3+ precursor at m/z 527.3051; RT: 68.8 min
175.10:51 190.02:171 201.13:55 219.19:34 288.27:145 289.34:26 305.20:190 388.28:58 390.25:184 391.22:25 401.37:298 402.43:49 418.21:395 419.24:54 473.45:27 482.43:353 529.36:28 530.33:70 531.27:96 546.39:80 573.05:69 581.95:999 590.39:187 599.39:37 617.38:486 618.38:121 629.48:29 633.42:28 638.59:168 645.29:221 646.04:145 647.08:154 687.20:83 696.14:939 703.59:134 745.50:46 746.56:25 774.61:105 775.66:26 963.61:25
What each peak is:
175.10 y1 +R
288.27 y2 +L
401.37 y3 +I
201.13 y3++
530.33 y4 +E
617.38 y5 +S
581.95 y7++ +LK(itraq8)
638.59 y8++ +I
696.14 y9++ +D
190.02 b1 +(ac)-M(ox)
305.20 b2 +D
418.21 b3 +I
531.27 b4 +L
963.61 b5 +K(itraq8)
482.43 b5++
590.39 b7++ +SE
647.08 b8++ +I
703.59 b9++ +L
599.39 y5-H2O
573.05 y7-H2O++
629.48 y8-H2O++
687.20 y9-H2O++
473.45 b5-H2O++
390.25 a3
402.43 y3 isotope
419.24 b3 isotope
618.38 y5 isotope
Peptide candidates:
* (ac)-M(ox)DILK(itraq8)SEILR - firm
Mods: acetylation on the N-terminus, oxidation on M1 and an iTRAQ 8-plex tag on K5
Elemental formula: C62[13C]7H122N17[15N]O21S
Calculated mass: 1578.8958 Da
Error: -1.5 ppm
Share of listed intensity explained: 87%
Bond coverage: 9 of 9
Observed mass: 1578.893 Da

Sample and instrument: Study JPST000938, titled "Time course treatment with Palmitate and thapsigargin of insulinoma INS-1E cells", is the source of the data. Sample origin: Rattus rattus. Sample details: material: INS-1E insulinoma cells; strain: INS-1E. The protease here was trypsin. Mass spectrometer LTQ Orbitrap Velos, fragmentation CID. Fragment m/z values are accurate only to about 0.5.